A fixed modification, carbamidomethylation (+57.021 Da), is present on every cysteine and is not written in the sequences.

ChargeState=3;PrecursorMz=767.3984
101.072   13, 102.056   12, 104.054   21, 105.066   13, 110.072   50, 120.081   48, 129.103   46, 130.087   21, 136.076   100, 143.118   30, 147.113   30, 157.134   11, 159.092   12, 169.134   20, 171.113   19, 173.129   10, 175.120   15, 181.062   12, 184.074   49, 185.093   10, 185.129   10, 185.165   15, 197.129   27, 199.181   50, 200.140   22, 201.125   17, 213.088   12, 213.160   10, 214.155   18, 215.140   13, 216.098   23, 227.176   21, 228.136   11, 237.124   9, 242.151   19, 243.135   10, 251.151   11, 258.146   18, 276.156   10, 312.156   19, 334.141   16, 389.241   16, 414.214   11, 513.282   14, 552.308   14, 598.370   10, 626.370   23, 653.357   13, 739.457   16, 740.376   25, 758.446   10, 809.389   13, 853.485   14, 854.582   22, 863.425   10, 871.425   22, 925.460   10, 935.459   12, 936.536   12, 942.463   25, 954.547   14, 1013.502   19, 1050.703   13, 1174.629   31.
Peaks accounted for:
- 136.08: immonium Y
- 199.18: int(LL-CO)
- 110.07: immonium H
- 129.10: y1-H2O
- 1174.63: b10
- 147.11: y1
- 143.12: int(GL-CO)
- 740.38: y6
- 942.46: y8
- 626.37: b5
- 216.10: int(NT)
- 871.43: y7
- 200.14: int(LN-CO)
- 227.18: int(LL)
- 104.05: immonium M
- 130.09: y1-NH3
- 171.11: int(GL)
- 242.15: int(GLA)
- 1013.50: y9
- 258.15: y2-H2O
- 389.24: y3
- 739.46: b6
- 185.17: a2
- 552.31: y4
- 954.55: b8
- 513.28: b4
- 853.49: b7
- 215.14: int(LE-CO)
- 653.36: y5
- 936.54: b8-H2O
- 102.06: immonium E
- 228.14: int(LN)
- 157.13: int(LA-CO)
- 414.21: int(LYH)
- 251.15: int(HL)
- 185.13: int(LA)
- 598.37: a5
- 276.16: y2
- 213.16: b2
- 243.14: int(LE)
Peptide call: VLYHLLNTYGLAAMSTYLEK 90%
Modifications: none
Chemical formula: C107H166N24O30S
Theoretical neutral mass: 2299.1922 Da
Bond coverage: 16 of 19
Source protein: UDP-glucose:glycoprotein glucosyltransferase (NCU02349, Q7S407)
Protein positions: 517-536
Taxon: Neurospora crassa
Observed mass: 2299.173 Da
Order not shown by the fragments: V1-L2, Y3-H4, Y9-G10

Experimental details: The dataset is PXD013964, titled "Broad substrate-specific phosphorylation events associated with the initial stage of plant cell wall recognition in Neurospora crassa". The biological material was derived from Neurospora crassa. The digesting enzyme was trypsin. The measurements were made on Q Exactive.